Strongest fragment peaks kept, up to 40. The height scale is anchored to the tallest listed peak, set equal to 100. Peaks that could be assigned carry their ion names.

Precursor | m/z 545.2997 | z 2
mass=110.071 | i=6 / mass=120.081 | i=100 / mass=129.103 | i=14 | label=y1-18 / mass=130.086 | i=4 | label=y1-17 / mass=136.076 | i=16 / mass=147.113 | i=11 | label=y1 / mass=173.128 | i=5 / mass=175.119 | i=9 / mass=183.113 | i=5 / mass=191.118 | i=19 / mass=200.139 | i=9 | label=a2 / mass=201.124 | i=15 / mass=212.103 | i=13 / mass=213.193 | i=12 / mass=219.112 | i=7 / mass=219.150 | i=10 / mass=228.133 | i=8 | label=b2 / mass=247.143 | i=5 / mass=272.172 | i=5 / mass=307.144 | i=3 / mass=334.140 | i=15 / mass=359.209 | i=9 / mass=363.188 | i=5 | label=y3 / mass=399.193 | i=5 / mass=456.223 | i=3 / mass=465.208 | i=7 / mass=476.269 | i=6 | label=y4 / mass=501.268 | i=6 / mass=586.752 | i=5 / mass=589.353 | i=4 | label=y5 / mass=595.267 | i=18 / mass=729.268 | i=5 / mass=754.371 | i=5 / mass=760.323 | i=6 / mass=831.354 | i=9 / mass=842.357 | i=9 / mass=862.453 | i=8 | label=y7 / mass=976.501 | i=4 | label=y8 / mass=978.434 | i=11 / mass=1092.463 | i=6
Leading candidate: LNSWLLSEK
P(correct): 90%
Mods: none
Molecular formula: C50H80N12O15
Share of listed intensity explained: 17%
Cleavages seen: 6 of 8
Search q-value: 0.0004
Source protein: Protein kish-B (tmem167b, Q6AZW1)
Position in protein: 30-38

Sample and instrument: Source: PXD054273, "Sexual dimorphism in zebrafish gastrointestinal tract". The sample was obtained from Danio rerio. Experimental condition: material: gastrointestinal tract. For digestion, trypsin was used. Instrument used: Q Exactive HF. Fragmentation used: HCD.